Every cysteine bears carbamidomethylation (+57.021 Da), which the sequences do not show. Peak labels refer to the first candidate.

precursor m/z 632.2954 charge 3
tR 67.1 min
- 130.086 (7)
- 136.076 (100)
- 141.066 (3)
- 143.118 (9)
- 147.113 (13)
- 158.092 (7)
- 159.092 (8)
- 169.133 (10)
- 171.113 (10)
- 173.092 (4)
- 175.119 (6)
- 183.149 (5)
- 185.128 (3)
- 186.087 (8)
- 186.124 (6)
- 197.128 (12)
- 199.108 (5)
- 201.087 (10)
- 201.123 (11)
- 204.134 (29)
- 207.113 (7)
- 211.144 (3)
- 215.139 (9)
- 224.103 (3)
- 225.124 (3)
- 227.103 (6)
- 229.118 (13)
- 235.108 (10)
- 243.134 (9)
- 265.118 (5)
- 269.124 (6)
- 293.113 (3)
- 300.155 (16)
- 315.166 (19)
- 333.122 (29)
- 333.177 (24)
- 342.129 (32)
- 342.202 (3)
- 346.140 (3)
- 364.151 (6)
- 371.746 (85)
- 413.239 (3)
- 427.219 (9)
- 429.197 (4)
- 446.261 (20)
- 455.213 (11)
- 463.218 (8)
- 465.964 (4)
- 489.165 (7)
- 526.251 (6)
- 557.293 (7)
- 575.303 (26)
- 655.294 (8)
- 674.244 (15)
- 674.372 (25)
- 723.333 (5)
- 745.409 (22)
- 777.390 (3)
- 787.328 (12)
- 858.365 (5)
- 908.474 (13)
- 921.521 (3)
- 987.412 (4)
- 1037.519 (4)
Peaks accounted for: 147.113 = y1; 204.134 = y2; 333.177 = y3; 446.261 = y4; 575.303 = y5; 674.372 = y6; 745.409 = y7; 908.474 = y8; 1037.519 = y9; 186.087 = b2; 333.122 = b3; 674.244 = b6; 787.328 = b7; 858.365 = b8; 987.412 = b9; 130.086 = y1-17; 186.124 = y2-18; 315.166 = y3-18; 557.293 = y5-18; 269.124 = b3-64; 723.333 = b7-64; 158.092 = a2; 143.118 = internal-AV-28; 171.113 = internal-AV; 173.092 = internal-AE-28; 185.128 = internal-IA; 199.108 = internal-PE-28; 201.087 = internal-AE; 201.123 = internal-DI-28; 207.113 = internal-YA-28; 215.139 = internal-EI-28; 225.124 = internal-EI-18; 227.103 = internal-PE; 229.118 = internal-DI; 235.108 = internal-YA; 243.134 = internal-EI; 265.118 = internal-EY-28; 293.113 = internal-EY; 300.155 = internal-DIA; 342.129 = internal-PED; 342.202 = internal-VEI; 346.140 = internal-AEY-18; 364.151 = internal-AEY; 413.239 = internal-AVEI; 429.197 = internal-EDIA; 455.213 = internal-PEDI; 463.218 = internal-EYAV; 489.165 = internal-M[+15.9949]PED; 526.251 = internal-PEDIA; 655.294 = internal-PEDIAE; 136.076 = immonium Y
Candidates: {"NAM[+15.9949]PEDIAEYAVEIEGK": "high, 99%"}
Modified residues: oxidation on M3; Formula: C81H127N19O31S; Bond coverage: 13 of 16; From protein: Titin (TTN, Q8WZ42); Protein's organism: Homo sapiens; Residues whose order the peaks leave open: N1-A2, P4-D6

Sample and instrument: Biological source: Homo sapiens. Sample conditions: clinical group: histologically normal; time: fetal; material: heart; extract: SDS-PAGE gel protein fractionation; method: gel fractionation, LTQ Orbitrap Velos; fraction: 04. The peptides come from proteins digested with trypsin. Fragmentation: HCD.